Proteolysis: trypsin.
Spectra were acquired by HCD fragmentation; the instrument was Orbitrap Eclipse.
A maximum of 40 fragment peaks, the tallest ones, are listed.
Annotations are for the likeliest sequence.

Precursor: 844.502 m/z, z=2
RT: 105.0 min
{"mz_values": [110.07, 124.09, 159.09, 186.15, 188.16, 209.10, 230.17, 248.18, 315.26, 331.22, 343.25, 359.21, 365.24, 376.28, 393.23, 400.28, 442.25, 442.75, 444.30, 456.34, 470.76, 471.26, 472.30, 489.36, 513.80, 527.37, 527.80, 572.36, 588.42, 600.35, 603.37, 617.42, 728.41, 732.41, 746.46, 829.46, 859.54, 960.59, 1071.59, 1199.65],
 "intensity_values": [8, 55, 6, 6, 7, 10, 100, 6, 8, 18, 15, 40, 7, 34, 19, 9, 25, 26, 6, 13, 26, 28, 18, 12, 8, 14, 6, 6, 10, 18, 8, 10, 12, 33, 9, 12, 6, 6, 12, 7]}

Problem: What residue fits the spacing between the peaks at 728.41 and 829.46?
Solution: gap=101.05; residue=threonine (T); residue mass=101.05

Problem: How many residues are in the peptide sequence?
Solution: Number of residues: 10.

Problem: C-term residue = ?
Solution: Lysine, i.e. K.

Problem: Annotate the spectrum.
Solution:
230.17: intact tag
359.21: b1
376.28: y1
471.26: internal LQQT
600.35: b3
331.22: a1
472.30: b2
829.46: b5
728.41: b4
489.36: y2
1071.59: b7
617.42: y3
746.46: y4
1199.65: b8
444.30: a2
859.54: y5
960.59: y6
572.36: a3

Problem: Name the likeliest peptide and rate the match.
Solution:
#1 [TMT6plex]-ELQQTLEQLK[TMT6plex], 99%

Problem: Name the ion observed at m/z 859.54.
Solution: Assignment for m/z 859.54: y5, i.e. the last 5 residues (LEQLK), charge 1+.